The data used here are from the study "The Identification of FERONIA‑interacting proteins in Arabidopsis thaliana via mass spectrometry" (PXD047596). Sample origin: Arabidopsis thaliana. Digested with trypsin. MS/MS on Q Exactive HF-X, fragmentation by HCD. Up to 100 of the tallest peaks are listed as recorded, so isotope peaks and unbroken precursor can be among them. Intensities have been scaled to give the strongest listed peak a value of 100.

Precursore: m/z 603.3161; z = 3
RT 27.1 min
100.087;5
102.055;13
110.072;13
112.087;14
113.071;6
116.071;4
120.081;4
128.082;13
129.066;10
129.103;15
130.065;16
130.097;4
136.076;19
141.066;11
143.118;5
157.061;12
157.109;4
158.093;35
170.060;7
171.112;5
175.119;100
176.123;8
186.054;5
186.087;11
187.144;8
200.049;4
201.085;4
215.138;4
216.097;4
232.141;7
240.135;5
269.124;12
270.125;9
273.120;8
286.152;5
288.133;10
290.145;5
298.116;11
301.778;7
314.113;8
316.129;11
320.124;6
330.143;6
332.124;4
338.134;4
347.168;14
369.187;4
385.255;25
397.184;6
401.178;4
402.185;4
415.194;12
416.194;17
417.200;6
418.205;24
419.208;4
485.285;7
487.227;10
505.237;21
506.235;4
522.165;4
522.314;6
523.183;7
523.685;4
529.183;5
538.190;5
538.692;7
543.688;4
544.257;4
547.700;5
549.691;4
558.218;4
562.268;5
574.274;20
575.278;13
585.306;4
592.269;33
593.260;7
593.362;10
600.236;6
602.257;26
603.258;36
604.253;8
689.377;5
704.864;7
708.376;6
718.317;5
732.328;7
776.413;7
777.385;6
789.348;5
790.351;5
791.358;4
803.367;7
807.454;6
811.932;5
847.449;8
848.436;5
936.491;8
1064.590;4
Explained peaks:
175.119 y1
385.255 y3
522.314 y4
593.362 y5
708.376 y6
807.454 y7
936.491 y8
1064.590 y9
704.864 y12^2
811.932 y14^2
847.449 y15^2
186.087 b2
157.109 y1-H2O
269.124 b3-H2O
158.093 a2
102.055 immonium E
110.072 immonium H
112.087 immonium R-NH3
176.123 y1 isotope
Putative peptide: NATLTNEKEVDAHPIR [50%]; or NATLTNEKEVDAHPLR [50%]
Mass alone cannot separate the I and L versions.
Precursor neutral mass: 1806.926 Da